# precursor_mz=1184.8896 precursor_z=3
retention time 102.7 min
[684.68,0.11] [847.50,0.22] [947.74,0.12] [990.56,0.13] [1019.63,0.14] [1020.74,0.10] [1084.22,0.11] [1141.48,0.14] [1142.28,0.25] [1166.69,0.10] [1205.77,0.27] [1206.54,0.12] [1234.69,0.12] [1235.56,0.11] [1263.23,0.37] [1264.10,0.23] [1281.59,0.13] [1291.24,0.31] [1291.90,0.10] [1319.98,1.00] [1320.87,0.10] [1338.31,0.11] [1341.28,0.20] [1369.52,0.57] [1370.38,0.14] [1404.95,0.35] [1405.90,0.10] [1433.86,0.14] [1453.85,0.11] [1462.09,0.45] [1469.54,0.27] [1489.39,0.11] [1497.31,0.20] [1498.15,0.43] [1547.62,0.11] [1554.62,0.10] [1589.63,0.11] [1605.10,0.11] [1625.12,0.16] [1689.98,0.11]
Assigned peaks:
m/z 684.68: y6
m/z 847.50: y7
m/z 1019.63: y9
m/z 1020.74: y9 M+1
m/z 1142.28: y20 2+
m/z 1205.77: y10
m/z 1263.23: y23 2+
m/z 1319.98: y24 2+
m/z 1369.52: y25 2+
m/z 1404.95: y26 2+
m/z 1462.09: y27 2+
m/z 1498.15: y28 2+
m/z 1547.62: y29 2+
m/z 1605.10: y30 2+ or b31 2+
m/z 1689.98: b33 2+
Rank 1: AEGSDVANAVLDGADC[+57.0215]IMLSGETAK[+58.0055]GDYPLEAVR - 35%

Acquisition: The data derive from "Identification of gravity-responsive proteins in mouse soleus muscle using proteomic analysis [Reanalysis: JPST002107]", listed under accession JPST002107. The sample was obtained from Mus musculus. Proteomic study of mouse soleus muscle under altered gravity (spaceflight, hypergravity and hindlimb unloading) to find gravity-responsive proteins linked to muscle and bone loss. Muscles from male C57BL/6J mice were analysed against matched controls, and soluble and insoluble protein fractions appear to have been measured separately. The digesting enzyme was trypsin. These are CID spectra acquired on LTQ Orbitrap Elite. Fragments were measured at unit resolution, so match them within 0.5 m/z.